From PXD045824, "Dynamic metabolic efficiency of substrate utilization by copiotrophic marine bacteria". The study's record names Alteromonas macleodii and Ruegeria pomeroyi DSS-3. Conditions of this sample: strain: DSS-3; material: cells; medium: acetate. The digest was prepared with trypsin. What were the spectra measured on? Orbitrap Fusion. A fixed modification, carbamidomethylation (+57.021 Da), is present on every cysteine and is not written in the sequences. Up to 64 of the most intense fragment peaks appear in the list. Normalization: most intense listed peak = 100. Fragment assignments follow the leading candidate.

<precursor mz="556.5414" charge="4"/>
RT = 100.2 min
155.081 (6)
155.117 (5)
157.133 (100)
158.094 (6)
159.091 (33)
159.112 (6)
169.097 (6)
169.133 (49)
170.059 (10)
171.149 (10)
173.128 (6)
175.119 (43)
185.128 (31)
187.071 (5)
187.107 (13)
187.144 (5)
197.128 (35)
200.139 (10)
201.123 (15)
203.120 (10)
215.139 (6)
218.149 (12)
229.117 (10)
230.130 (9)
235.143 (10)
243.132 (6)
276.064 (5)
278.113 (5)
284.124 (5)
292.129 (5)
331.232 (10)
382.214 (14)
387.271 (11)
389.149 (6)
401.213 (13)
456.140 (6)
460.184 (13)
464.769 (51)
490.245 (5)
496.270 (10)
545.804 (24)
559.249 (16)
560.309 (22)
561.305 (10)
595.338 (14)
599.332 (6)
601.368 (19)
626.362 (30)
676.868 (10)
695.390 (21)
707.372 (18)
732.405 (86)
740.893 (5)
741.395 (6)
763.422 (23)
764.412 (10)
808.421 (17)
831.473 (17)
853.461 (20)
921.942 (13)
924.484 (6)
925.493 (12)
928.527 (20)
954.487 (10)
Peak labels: 158.094 = y1-NH3+ | 175.119 = y1+ | 382.214 = y6++ | 401.213 = y3+ | 496.270 = y8++ | 545.804 = y9++ | 559.249 = b5+ | 595.338 = y10++ | 626.362 = y5+ | 676.868 = y11++ | 740.893 = y13++ | 741.395 = y13++ isotope | 763.422 = y6+
Peptide candidates:
- VCDLAIAGAYVVLDHPKPER	strong, 90%
Modifications: only the fixed ones; Cleavages seen: 10 of 19; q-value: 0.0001; Source protein: M23/M37 peptidase/aminotransferase, class III (SPO0791, Q5LVB1); Position in protein: 231-250; Protein's organism: Ruegeria pomeroyi; Residues the ladder does not order: V1-A5, I6-A7, G8-A9, L13-D14, P16-K17, P18-E19
Probable second peptide in the scan: LAPVMVDLVR [z=2] - 185.128 = b2+ | 387.271 = y3+ | 601.368 = y5+ | 732.405 = y6+ | 831.473 = y7+ | 928.527 = y8+